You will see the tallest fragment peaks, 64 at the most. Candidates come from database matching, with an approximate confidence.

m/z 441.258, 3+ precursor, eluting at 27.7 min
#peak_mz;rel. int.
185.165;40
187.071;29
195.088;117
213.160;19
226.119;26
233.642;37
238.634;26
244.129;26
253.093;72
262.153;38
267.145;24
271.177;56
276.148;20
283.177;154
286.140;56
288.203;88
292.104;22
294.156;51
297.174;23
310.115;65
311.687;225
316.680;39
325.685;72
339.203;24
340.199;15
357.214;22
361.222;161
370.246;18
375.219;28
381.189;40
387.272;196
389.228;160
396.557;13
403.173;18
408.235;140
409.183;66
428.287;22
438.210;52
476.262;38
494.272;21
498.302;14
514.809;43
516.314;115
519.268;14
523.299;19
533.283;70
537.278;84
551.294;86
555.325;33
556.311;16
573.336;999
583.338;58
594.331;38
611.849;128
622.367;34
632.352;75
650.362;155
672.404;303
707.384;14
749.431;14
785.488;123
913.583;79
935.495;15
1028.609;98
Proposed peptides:
#1 VGHDKLVGEVIR [99%]
Modifications: none
Molecular formula: C58H100N18O17
Explained intensity: 78%
Backbone bonds with an ion: 10 of 11
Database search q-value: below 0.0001
Neutral mass: 1320.752 Da
Assigned peaks:
m/z 185.165: int LV-28
m/z 187.071: int GE
m/z 195.088: int GH
m/z 213.160: int LV
m/z 244.129: int DK
m/z 253.093: int HD
m/z 271.177: y2-17
m/z 276.148: b3-18
m/z 286.140: int VGE
m/z 288.203: y2
m/z 294.156: b3
m/z 310.115: int GHD
m/z 316.680: b6-18^2
m/z 325.685: b6^2
m/z 357.214: int DKL
m/z 370.246: y3-17
m/z 375.219: b7^2
m/z 381.189: a4
m/z 387.272: y3
m/z 389.228: y10^3
m/z 408.235: y11^3
m/z 409.183: b4
m/z 438.210: int GHDK
m/z 494.272: int HDKL
m/z 498.302: y4-18
m/z 514.809: y9^2
m/z 516.314: y4
m/z 519.268: b5-18
m/z 537.278: b5
m/z 555.325: y5-18
m/z 556.311: y5-17
m/z 573.336: y5
m/z 583.338: y10^2
m/z 611.849: y11^2
m/z 622.367: a6
m/z 632.352: b6-18
m/z 650.362: b6
m/z 672.404: y6
m/z 749.431: b7
m/z 785.488: y7
m/z 913.583: y8
m/z 935.495: b9
m/z 1028.609: y9

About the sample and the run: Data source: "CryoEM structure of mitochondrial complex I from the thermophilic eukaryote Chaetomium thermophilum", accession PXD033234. Sample from Thermochaetoides thermophila. Sample details: material: purified mitochondrial complex I. The protease here was trypsin. Precursors were fragmented using HCD; instrument: Orbitrap Fusion Lumos.